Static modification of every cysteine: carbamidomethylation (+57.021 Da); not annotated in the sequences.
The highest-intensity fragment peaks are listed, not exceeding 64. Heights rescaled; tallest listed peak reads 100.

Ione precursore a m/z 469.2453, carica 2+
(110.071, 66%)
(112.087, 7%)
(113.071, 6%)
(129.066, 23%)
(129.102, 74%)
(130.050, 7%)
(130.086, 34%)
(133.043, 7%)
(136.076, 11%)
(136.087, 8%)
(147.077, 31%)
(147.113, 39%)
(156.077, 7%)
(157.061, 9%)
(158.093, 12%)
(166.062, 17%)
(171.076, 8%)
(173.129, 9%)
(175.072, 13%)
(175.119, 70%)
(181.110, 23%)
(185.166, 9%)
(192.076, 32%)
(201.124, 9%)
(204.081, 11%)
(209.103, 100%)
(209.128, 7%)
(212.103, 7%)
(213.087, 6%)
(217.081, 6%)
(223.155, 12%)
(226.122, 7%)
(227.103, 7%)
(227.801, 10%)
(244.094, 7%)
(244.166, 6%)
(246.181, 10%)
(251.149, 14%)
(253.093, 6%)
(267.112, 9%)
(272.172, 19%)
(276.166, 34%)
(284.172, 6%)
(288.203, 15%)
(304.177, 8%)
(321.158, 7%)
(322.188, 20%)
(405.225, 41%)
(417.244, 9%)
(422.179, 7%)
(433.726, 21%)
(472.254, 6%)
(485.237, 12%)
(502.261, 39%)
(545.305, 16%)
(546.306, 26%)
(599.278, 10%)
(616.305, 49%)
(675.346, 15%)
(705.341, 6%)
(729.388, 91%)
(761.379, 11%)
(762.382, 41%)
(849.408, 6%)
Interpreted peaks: 110.071: imm(H), 112.087: imm(R-NH3), 158.093: y1-NH3, 175.119: y1, 181.110: a2, 209.103: b2, 212.103: int NP, 223.155: int HL-CO, 227.103: int PE, 251.149: int HL, 276.166: y2, 304.177: b3-H2O, 322.188: b3, 433.726: y7^2, 485.237: y4-NH3, 502.261: y4, 599.278: y5-NH3, 616.305: y5, 729.388: y6
Best hit: AHLNPETR - 99%
Modified residues: none
Elemental formula: C39H64N14O13
Error: -1.8 ppm
Intensity explained: 47%
Bonds covered: 6 of 7
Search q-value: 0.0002
Species: Mus musculus
Precursor neutral mass: 936.476 Da
Residues whose order the peaks leave open: P5-E6

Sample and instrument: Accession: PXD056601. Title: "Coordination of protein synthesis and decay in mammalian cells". Sample origin: Mus musculus. The protein sample was treated with trypsin for digestion. Data were collected with HCD fragmentation on Orbitrap Exploris 480.